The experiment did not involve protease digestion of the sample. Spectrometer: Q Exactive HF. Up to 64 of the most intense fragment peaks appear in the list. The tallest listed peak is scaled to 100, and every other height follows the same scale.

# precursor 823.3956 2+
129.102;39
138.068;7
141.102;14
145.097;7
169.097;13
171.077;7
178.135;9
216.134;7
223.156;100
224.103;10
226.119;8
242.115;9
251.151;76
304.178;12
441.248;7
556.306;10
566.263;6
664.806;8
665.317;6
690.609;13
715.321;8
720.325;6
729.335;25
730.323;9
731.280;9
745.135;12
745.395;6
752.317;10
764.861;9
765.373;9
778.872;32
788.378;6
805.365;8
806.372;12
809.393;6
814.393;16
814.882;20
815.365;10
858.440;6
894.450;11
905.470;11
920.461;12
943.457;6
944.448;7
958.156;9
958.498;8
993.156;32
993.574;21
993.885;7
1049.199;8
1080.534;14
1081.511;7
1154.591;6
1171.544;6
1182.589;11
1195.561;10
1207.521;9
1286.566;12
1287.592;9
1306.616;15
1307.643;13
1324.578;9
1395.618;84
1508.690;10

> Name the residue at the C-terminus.
It is alanine (A).

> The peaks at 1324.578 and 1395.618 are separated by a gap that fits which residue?
The residue matching the gap of 71.040 is alanine (A), residue mass 71.037.

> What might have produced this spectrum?
HIAEDADRKYEEVA - 99%

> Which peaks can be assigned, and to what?
a(2) at 223.16 | b(2) at 251.15 | b(3)-H2O at 304.18 | b(5) at 566.26 | b(11)²⁺ at 664.81 | b(12)-H2O²⁺ at 720.33 | b(12)²⁺ at 729.34 | b(7) at 752.32 | b(13)²⁺ at 778.87 | precursor-H2O²⁺ at 814.39 | precursor-NH3²⁺ at 814.88 | y(7) at 894.45 | y(9) at 1080.53 | y(10) at 1195.56 | y(11)-H2O at 1306.62 | y(11) at 1324.58 | y(12) at 1395.62

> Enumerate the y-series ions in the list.
y7, y9, y10, y11 and y12.

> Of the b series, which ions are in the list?
b2, b5, b7, b11, b12 and b13.

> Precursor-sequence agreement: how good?
The calculated m/z is 823.3945, so the error is +1.4 ppm.